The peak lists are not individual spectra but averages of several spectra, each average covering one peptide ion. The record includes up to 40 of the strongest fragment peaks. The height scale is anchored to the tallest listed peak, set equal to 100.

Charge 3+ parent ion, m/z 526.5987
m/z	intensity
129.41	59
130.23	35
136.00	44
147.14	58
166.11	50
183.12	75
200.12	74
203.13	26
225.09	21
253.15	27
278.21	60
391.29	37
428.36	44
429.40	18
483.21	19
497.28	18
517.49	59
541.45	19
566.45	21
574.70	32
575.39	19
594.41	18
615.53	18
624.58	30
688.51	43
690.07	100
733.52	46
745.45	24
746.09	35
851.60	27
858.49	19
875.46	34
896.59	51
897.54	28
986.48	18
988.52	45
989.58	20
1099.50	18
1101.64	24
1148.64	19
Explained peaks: 147.14 = y1; 278.21 = y2; 391.29 = y3; 733.52 = y6; 896.59 = y7; 517.49 = y8^2; 1148.64 = y9; 574.70 = y9^2; 624.58 = y10^2; 690.07 = y11^2; 200.12 = b2; 594.41 = b10^2; 183.12 = b2-NH3; 615.53 = y10-H2O^2 or y5-NH3; 136.00 = Y immonium; 897.54 = y7 isotope
Peptide: AQMVDHYTQILMK - 99%
Modified residues: none
Intensity explained: 52%

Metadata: The biological material was derived from Zea mays. MS2 fragmentation method: HCD. MS2 resolution: low (0.5 m/z tolerance).